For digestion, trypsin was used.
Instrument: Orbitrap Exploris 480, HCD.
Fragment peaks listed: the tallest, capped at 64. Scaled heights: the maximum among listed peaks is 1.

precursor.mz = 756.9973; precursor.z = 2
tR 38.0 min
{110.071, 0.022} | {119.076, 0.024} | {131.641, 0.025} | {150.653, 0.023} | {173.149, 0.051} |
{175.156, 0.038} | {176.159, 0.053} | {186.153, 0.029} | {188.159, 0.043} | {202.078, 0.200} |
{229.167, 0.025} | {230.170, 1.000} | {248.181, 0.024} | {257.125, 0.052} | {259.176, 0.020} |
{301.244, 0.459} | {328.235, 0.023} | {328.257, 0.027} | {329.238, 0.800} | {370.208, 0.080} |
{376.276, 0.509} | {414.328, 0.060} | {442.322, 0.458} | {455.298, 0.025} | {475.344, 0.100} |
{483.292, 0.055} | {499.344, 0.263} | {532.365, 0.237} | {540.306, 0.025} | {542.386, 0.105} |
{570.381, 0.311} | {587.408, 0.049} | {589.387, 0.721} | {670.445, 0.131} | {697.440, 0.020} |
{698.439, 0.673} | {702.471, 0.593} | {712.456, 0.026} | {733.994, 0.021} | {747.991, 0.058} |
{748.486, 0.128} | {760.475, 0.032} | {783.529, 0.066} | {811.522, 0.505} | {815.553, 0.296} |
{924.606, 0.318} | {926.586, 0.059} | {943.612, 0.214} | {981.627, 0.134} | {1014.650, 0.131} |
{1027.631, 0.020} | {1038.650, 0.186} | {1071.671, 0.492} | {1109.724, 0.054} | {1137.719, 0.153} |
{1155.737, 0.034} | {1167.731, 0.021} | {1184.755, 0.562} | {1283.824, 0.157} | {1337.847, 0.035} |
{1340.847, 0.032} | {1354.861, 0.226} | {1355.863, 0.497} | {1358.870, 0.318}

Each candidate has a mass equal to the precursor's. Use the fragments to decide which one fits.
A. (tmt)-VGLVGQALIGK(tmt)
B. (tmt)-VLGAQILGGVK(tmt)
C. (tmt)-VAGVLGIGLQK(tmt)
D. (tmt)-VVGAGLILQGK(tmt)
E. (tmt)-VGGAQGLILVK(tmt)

It's B: (tmt)-VLGAQILGGVK(tmt). b and y ions that find a matching peak: 6 for A, 20 for B, 4 for C, 4 for D and 6 for E.

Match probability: 0.99
Annotated peaks:
230.170  whole tag
257.125  GAQ internal
301.244  a1
329.238  b1
370.208  LGAQ internal
376.276  y1
414.328  a2
442.322  b2
475.344  y2
499.344  b3
532.365  y3
542.386  a4
570.381  b4
589.387  y4
670.445  a5
698.439  b5
702.471  y5
747.991  precursor-H2O++
748.486  precursor-NH3++
783.529  a6
811.522  b6
815.553  y6
924.606  b7
926.586  y7-NH3
943.612  y7
981.627  b8
1014.650  y8
1038.650  b9
1071.671  y9
1109.724  a10
1137.719  b10
1167.731  y10-NH3
1184.755  y10